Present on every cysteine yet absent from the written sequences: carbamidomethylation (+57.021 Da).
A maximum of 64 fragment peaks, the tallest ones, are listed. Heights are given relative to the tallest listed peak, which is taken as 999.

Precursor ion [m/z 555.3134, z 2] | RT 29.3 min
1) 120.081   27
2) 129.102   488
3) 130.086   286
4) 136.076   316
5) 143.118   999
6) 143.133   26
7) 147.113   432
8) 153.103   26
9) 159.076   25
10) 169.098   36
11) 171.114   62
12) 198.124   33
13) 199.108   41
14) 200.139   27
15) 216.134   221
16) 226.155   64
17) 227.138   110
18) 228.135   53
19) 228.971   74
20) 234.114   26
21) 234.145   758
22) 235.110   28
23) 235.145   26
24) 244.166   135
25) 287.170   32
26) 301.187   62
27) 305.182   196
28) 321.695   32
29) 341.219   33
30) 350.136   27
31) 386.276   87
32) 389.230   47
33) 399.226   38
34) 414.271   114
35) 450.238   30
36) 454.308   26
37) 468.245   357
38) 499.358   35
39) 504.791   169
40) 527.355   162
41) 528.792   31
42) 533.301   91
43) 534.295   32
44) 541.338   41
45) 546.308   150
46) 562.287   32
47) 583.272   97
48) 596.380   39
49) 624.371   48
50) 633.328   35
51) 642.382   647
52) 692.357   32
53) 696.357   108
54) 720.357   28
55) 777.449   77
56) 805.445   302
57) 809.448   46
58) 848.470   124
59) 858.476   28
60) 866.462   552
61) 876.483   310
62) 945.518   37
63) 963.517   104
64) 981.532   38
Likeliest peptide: TK[Methyl]GLLDYASK, probability 0.90
Molecular formula: C50H84N12O16 | Monoisotopic mass: 1108.6128 Da | Precursor error: -0.5 ppm | Explained intensity: 88%
Explained peaks:
* 147.11 = y1 +K
* 234.15 = y2 +S
* 305.18 = y3 +A
* 468.25 = y4 +Y
* 583.27 = y5 +D
* 696.36 = y6 +L
* 866.46 = y8 +GL
* 504.79 = y9^2+ +K[Methyl]
* 244.17 = b2 +TK[Methyl]
* 301.19 = b3 +G
* 414.27 = b4 +L
* 527.36 = b5 +L
* 642.38 = b6 +D
* 321.70 = b6^2+
* 805.45 = b7 +Y
* 876.48 = b8 +A
* 963.52 = b9 +S
* 129.10 = y1-H2O
* 130.09 = y1-NH3
* 216.13 = y2-H2O
* 287.17 = y3-H2O
* 450.24 = y4-H2O
* 226.16 = b2-H2O
* 227.14 = b2-NH3
* 624.37 = b6-H2O
* 858.48 = b8-H2O
* 386.28 = a4
* 499.36 = a5
* 777.45 = a7
* 546.31 = p-H2O^2+
* 143.12 = int(GL-CO)
* 159.08 = int(AS)
* 171.11 = int(GL)
* 200.14 = int(K[Methyl]G)
* 235.11 = int(YA)
* 350.14 = int(DYA)
* 399.23 = int(GLLD)
* 136.08 = immonium Y

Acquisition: Experimental condition: organism: Metallosphaera javensis; material: whole cells; treatment: none (host monoculture). Digested with trypsin. The instrument was Orbitrap Exploris 480, and the fragmentation method was HCD.